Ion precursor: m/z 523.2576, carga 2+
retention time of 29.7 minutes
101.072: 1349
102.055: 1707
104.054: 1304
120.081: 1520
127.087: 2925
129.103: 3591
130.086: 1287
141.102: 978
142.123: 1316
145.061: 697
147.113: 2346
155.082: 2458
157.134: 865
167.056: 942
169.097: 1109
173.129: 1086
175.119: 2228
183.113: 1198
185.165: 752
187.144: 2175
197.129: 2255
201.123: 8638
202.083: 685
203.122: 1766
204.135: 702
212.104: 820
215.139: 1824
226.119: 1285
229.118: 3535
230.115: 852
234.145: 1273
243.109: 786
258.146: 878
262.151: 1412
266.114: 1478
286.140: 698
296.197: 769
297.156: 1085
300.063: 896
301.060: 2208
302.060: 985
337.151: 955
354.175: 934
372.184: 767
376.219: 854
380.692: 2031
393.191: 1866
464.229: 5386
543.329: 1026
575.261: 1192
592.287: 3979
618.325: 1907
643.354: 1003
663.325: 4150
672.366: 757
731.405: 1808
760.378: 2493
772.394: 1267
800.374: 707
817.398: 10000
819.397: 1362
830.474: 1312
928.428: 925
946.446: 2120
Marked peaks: y1 +R 175.12, y2 +S 262.15, y3 +M 393.19, y4 +A 464.23, y5 +Q 592.29, y6 +A 663.33, y7 +P 760.38, y7(2+) 380.69, y8 +G 817.40, y9 +E 946.45, b2 +VE 229.12, b3 +G 286.14, y5-NH3 575.26, y8-NH3 800.37, y9-H2O 928.43, a2 201.12, a3 258.15, internal GP-CO 127.09, internal PA-CO 141.10, internal GP 155.08, internal PA 169.10, internal GPA 226.12, internal PAQ 297.16, internal GPAQ 354.18, Imm-Q 101.07, Imm-E 102.06, Imm-M 104.05
Peptide candidates:
1) VEGPAQAMSR, near certain
Mods: none; Monoisotopic mass: 1044.5022 Da; Error: -1.5 ppm; Share of listed intensity explained: 58%; Source protein: Apolipoprotein L2 (APOL2, Q9BQE5); Position in protein: 261-270; Measured neutral mass: 1044.501 Da; Order taken from the database: none

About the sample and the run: The origin of the sample is Homo sapiens. The sample: material: primary macrophages; treatment: influenza A virus infection (H3N2 Udorn); time: 6 h; extract: phosphopeptide enrichment (iron affinity); method: Q Exactive positive DDA top10 HCD, 110 min gradient. Precursors were fragmented using HCD.